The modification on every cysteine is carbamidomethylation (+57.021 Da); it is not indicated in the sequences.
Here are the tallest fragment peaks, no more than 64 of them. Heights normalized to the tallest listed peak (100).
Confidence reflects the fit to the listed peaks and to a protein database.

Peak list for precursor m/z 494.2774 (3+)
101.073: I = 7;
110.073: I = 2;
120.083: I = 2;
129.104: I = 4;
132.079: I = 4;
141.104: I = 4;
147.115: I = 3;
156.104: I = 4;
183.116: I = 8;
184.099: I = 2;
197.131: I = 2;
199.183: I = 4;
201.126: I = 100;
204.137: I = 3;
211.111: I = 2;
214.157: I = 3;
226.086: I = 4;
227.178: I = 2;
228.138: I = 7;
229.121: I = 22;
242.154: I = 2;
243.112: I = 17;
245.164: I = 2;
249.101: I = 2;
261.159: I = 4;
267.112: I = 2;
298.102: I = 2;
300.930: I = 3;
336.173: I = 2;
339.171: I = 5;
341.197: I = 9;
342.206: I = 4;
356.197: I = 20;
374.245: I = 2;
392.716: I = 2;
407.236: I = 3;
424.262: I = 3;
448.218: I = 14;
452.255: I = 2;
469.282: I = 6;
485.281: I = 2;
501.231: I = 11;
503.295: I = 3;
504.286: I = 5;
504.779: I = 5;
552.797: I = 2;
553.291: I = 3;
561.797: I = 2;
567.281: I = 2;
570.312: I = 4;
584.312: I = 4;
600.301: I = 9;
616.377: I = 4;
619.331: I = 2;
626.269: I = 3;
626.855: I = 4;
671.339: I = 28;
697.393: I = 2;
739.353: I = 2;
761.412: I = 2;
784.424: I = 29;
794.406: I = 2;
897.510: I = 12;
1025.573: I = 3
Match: DLLNQIIAVCHGK
Estimated probability: 99%
Calculated mass: 1479.7868 Da; Error: +15.9 ppm; Intensity explained: 77%; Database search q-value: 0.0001; Protein match: 2-succinyl-5-enolpyruvyl-6-hydroxy-3-cyclohexene-1-carboxylate synthase (menD, A0A1D2LSD9); Residues: 209-221; Organism: Brochothrix thermosphacta; Observed mass: 1479.810 Da; Stretches of unproven order: D1-L2
Ions assigned: 101.07 immonium Q | 110.07 immonium H | 129.10 y1-H2O+ | 147.12 y1+ | 199.18 int. LL-CO | 201.13 a2+ | 204.14 y2+ | 211.11 b2-H2O+ | 214.16 int. QI-CO | 227.18 int. LL | 228.14 int. LN | 229.12 b2+ | 242.15 int. QI | 243.11 int. NQ | 298.10 int. CH | 336.17 y6++ | 341.20 y3+ | 342.21 b3+ | 356.20 int. LNQ | 392.72 y7++ | 469.28 int. LLNQ | 501.23 y4+ | 504.78 y9-NH3++ | 561.80 y10-NH3++ | 567.28 b5-NH3+ | 570.31 y10++ | 584.31 b5+ | 600.30 y5+ | 626.86 y11++ | 671.34 y6+ | 697.39 b6+ | 784.42 y7+ | 897.51 y8+ | 1025.57 y9+

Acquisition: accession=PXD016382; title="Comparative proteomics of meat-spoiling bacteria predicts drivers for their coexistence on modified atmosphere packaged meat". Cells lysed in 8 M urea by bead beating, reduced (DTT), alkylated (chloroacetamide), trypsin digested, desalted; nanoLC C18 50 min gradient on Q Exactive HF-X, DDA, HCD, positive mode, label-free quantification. Experimental condition: material: bacterial cells; medium: meat simulation medium; time: exponential growth phase. The digestion used trypsin. MS instrument: Q Exactive HF-X | fragmentation: HCD.